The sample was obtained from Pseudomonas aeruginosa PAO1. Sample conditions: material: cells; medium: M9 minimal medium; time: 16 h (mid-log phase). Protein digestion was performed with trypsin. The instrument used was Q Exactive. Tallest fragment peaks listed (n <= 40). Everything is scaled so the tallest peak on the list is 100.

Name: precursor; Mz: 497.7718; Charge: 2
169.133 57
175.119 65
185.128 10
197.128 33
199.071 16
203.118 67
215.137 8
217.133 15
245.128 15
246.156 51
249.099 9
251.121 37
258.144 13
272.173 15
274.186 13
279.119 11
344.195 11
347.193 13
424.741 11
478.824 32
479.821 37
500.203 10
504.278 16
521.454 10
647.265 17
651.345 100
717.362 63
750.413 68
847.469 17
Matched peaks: 175.119 y1, 217.133 a2, 245.128 b2, 344.195 b3, 504.278 y4, 651.345 y5, 750.413 y6, 847.469 y7
Candidate peptides: {"FPVFTVER": "secure, 99%"}
Modified residues: none | Calculated monoisotopic mass: 993.5284 Da | Mass error: +0.7 ppm | Matched intensity: 37% | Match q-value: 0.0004 | Observed mass: 993.529 Da